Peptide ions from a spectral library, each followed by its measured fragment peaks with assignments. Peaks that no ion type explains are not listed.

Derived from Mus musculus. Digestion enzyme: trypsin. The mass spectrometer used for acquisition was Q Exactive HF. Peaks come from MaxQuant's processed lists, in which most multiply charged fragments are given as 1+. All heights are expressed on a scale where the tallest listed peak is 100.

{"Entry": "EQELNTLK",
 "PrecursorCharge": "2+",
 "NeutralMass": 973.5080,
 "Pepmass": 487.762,
 "m_z": [717.414, 240.098, 475.287, 588.371, 147.113, 361.244, 369.140, 699.404, 260.197, 458.260, 197.128, 828.443, 241.082, 215.139, 258.108, 216.098, 311.171, 458.224, 329.182, 187.144, 414.234, 198.087, 457.277, 242.186, 228.134],
 "rel": [100, 82, 81, 52, 37, 34, 34, 32, 28, 22, 18, 16, 15, 12, 11, 11, 10, 10, 9, 7, 7, 6, 6, 5, 4],
 "annotation": ["y6", "b2-H2O", "y4", "y5", "y1", "y3", "b3-H2O", "y6-H2O", "y2", "y4-NH3", "internal TL-H2O", "y7-NH3", "b2-NH3", "internal TL", "b2", "internal NT", "internal LNT-H2O", "internal ELNT", "internal LNT", "internal TL-CO", "y7-H2O 2+", "internal NT-H2O", "y4-H2O", "y2-H2O", "internal LN"]}
Estimated confidence: 0.90
Could also be: EQEINTLK 0.10

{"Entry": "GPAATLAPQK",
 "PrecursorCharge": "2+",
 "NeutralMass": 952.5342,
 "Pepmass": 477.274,
 "m_z": [372.224, 226.119, 799.468, 728.432, 155.082, 657.395, 147.113, 443.262, 269.161, 297.156, 198.124, 240.135, 143.082, 197.128, 556.348, 141.103, 354.212, 187.144, 169.098, 215.140, 244.130],
 "rel": [100, 64, 61, 60, 51, 37, 30, 24, 19, 6, 6, 5, 5, 4, 4, 4, 3, 3, 3, 3, 2],
 "annotation": ["y3", "b3", "y8", "y7", "b2", "y6", "y1", "y4", "a4", "b4", "a3", "internal PAA", "internal AA", "internal TL-H2O", "y5", "internal PA-CO", "y3-H2O", "internal TL-CO", "internal PA", "internal TL", "internal AAT"]}
Estimated confidence: 0.99

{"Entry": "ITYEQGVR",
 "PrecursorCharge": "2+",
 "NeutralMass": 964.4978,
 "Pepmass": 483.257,
 "m_z": [751.373, 852.421, 588.310, 187.144, 459.268, 215.139, 175.119, 237.124, 331.209, 376.189, 265.118, 293.113, 158.092, 197.128, 570.300],
 "rel": [100, 70, 32, 25, 24, 15, 11, 7, 4, 3, 3, 2, 2, 2, 1],
 "annotation": ["y6", "y7", "y5", "a2", "y4", "b2", "y1", "internal TY-CO", "y3", "y6 2+", "internal TY", "internal YE", "y1-NH3", "b2-H2O", "y5-H2O"]}
Estimated confidence: 0.99